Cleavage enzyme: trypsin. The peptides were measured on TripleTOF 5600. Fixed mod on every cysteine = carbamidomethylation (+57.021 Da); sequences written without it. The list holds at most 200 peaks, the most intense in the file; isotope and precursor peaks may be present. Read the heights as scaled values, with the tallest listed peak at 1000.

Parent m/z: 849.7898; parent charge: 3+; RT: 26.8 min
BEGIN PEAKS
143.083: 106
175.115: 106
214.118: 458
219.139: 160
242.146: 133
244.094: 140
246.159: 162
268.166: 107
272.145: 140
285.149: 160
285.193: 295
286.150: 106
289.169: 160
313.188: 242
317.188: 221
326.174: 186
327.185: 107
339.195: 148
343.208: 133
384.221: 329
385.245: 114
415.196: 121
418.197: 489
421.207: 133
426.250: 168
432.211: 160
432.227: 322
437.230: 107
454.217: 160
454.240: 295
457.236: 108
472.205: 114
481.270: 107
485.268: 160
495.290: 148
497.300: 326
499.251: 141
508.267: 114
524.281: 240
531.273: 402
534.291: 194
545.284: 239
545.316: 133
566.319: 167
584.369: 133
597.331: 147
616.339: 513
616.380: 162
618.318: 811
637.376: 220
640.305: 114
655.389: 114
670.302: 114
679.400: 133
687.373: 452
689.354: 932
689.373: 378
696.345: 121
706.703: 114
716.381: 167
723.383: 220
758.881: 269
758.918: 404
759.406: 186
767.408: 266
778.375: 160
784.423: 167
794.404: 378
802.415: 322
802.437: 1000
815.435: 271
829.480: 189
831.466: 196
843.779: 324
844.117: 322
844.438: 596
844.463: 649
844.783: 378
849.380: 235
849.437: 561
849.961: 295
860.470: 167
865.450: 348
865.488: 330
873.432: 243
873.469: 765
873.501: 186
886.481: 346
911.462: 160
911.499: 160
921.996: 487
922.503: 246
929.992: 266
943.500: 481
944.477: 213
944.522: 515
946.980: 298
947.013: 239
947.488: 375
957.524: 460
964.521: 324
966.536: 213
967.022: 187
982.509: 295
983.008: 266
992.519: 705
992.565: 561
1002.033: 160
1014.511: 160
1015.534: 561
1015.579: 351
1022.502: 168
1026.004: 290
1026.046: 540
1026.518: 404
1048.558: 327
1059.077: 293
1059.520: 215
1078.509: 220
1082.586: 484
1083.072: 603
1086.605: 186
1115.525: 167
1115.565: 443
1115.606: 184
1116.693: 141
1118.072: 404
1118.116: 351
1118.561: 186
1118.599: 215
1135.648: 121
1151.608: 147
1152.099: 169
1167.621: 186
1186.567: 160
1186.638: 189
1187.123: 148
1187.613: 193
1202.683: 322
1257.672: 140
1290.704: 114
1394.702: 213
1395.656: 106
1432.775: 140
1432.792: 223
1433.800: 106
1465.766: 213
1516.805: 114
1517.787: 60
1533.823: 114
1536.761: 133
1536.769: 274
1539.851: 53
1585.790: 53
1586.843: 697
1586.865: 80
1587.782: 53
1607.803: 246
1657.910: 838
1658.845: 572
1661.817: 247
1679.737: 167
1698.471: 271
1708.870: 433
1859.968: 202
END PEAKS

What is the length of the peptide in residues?
29 residues in total.

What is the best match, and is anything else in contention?
1. AAAVALSAALTAAAHAATAGAQAALDAAR: very high

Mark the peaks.
  143.08 b2
  175.12 y1
  214.12 b3
  242.15 internal AAV
  246.16 y2
  285.19 a4
  313.19 b4
  317.19 y3
  384.22 b5
  415.20 y4-17
  432.23 y4
  497.30 b6
  499.25 y11-17^2+
  545.28 y5
  566.32 b7-18
  616.34 y6
  637.38 b8-18
  655.39 b8
  687.37 y7
  689.35 y15-17^2+
  767.41 b18^2+
  802.44 y27^3+
  815.44 y8
  831.47 b20^2+
  843.78 prec-18^3+
  844.12 prec-18^3+ 13C
  844.44 prec-18^3+ 13C2
  844.46 prec-18^3+ 13C2
  844.78 prec-18^3+ 13C3
  886.48 y9
  911.46 y20^2+
  922.00 b22-18^2+
  922.50 b22-18^2+ 13C
  943.50 y10
  947.01 y21^2+
  957.52 b23-18^2+
  966.54 b23^2+
  967.02 b23^2+ 13C
  982.51 y22^2+
  983.01 y22^2+ 13C
  1002.03 b24^2+
  1014.51 y11
  1026.05 y23^2+
  1082.59 b13
  1115.57 y12
  1118.12 y25^2+
  1118.60 y25^2+ 13C
  1135.65 b14-18
  1151.61 b27^2+
  1152.10 b27^2+ 13C
  1167.62 y26^2+
  1186.64 y13
  1187.12 b28^2+
  1187.61 b28^2+ 13C
  1257.67 y14
  1290.70 b15
  1394.70 y15
  1432.79 b17
  1433.80 b17 13C
  1465.77 y16
  1533.82 b18
  1536.77 y17
  1586.84 b19-18
  1607.80 y18
  1708.87 y19